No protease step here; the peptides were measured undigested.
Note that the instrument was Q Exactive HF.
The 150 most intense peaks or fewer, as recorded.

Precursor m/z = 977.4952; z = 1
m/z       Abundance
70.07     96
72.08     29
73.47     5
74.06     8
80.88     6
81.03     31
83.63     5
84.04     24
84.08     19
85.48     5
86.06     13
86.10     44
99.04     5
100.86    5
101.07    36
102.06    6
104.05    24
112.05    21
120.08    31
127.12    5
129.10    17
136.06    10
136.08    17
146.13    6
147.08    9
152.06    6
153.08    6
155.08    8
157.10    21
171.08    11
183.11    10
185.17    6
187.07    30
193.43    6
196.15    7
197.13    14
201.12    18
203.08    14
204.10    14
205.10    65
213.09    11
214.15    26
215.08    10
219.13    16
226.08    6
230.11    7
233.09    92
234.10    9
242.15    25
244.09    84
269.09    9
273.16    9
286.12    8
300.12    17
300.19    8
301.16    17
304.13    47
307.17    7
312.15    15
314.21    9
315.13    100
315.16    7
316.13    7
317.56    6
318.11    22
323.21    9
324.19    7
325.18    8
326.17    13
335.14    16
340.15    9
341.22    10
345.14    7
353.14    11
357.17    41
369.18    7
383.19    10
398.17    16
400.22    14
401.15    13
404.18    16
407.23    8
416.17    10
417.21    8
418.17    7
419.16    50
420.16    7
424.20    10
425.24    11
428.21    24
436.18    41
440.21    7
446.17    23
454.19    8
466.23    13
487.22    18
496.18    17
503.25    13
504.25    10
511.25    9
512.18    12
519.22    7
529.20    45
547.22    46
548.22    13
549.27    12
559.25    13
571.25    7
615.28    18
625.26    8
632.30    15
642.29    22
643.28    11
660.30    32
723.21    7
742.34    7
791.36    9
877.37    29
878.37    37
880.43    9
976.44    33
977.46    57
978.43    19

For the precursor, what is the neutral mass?
Neutral mass: 976.488 Da; formula: (m/z − 1.00728) × 1.

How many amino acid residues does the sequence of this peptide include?
9 residues.

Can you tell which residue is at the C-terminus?
The residue is valine (V).

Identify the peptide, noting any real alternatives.
TMADQIVTV
Conf.: very high, 99%

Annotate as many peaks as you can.
315.13 internal-ADQ | 233.09 b2 | 205.10 a2 | 419.16 b4 | 304.13 b3 | 547.22 b5 | 529.20 b5-H2O | 86.10 imm L/I | 357.17 internal-DQI | 101.07 imm Q | 660.30 b6 | 72.08 imm V | 104.05 imm M | 428.21 internal-ADQI | 84.04 imm Q-NH3 | 446.17 internal-MADQ | 642.29 b6-H2O | 318.11 internal-MAD | 201.12 y2-H2O | 219.13 y2 | 632.30 a6 | 401.15 b4-H2O | 548.22 b5+i | 341.22 internal-QIV | 234.10 b2+i | 314.21 internal-IVT | 74.06 a1 | 300.19 y3-H2O | 742.34 b7-NH3 | 316.13 internal-ADQ+i | 519.22 a5 | 420.16 b4+i

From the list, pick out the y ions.
y2.

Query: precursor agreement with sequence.
Calculated m/z 977.4972 implies an error of -2.1 ppm.